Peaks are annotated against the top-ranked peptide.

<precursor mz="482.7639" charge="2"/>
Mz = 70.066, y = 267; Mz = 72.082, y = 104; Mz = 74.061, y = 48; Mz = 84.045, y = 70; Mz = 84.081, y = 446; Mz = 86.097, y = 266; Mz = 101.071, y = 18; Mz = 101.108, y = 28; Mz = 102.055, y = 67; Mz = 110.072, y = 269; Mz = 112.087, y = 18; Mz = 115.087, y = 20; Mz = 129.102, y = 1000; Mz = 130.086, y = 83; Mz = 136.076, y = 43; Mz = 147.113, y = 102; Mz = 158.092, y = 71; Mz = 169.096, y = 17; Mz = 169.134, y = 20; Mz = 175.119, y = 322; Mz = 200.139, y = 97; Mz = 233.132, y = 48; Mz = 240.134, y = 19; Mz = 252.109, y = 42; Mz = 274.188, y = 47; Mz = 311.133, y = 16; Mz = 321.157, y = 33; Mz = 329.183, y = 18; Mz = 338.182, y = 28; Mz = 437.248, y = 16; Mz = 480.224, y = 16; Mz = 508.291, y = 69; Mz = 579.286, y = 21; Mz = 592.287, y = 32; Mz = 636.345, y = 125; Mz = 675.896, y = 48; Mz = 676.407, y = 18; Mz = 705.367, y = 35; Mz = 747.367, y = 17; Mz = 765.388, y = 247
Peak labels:
ion	m/z
y1 +R	175.119
y2 +Y	338.182
y3 +V	437.248
y4 +A	508.291
y5 +Q	636.345
y6 +E	765.388
b2 +AK	200.139
b3 +E	329.183
y1-NH3	158.092
y2-NH3	321.157
y6-H2O	747.367
Imm-V	72.082
Imm-E-H2O	84.045
Imm-K-NH3	84.081
Imm-Q	101.071
Imm-K	101.108
Imm-E	102.055
Imm-R-NH3	112.087
Imm-Y	136.076
Shortlist:
  AKEQAVYR, 0.99
Theoretical neutral mass: 963.5138 Da; Share of listed intensity explained: 43%; Bond coverage: 6 of 7; Protein match: Probable 26S proteasome regulatory subunit rpn-6.2 (LMXM_02_0370, E9AJK0); Protein positions: 50-57; Measured neutral mass: 963.513 Da

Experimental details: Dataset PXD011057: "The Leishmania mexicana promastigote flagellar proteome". Species: Leishmania mexicana MHOM/GT/2001/U1103. The study defines the protein composition of the Leishmania mexicana promastigote flagellum. Promastigotes were deflagellated by calcium shock and mechanical shearing; isolated flagella and deflagellated cell bodies were each split into detergent-soluble and detergent-insoluble fractions, and the four fractions were compared by label-free spectral index quantitation (SINQ) to find proteins enriched in each. The digest was prepared with trypsin. The instrument was Q Exactive.